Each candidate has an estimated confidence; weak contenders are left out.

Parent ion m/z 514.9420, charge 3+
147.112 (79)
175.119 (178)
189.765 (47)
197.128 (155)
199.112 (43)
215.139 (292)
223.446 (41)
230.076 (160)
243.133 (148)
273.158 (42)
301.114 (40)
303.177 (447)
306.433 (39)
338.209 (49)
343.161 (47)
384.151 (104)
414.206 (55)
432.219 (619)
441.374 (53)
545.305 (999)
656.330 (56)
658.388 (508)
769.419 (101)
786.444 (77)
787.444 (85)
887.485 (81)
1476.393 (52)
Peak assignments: 175.119 y1 +R, 303.177 y2 +Q, 432.219 y3 +E, 545.305 y4 +L, 273.158 y4++, 658.388 y5 +L, 786.444 y6 +Q, 887.485 y7 +T, 243.133 b2 +EL, 656.330 b6, 414.206 y3-H2O, 769.419 y6-NH3, 338.209 b3-H2O, 215.139 a2, 230.076 int ND, 301.114 int NDA, 343.161 int IND
Suggested sequence: ELINDATQLLEQR (0.99)
Chemical formula: C65H111N19O24 | Monoisotopic mass: 1541.8049 Da | Matched intensity: 85% | Bonds covered: 8 of 12 | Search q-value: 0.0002 | Measured neutral mass: 1541.804 Da

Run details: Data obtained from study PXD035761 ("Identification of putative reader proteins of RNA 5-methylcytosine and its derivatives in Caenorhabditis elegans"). The sample is from Caenorhabditis elegans. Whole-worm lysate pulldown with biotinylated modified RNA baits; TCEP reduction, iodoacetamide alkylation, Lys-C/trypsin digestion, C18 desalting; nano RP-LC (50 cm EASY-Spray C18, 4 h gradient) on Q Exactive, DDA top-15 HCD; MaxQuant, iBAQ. Proteins were cut into peptides with trypsin. The data come from Q Exactive. Peaks come from MaxQuant's processed lists, in which most multiply charged fragments are given as 1+.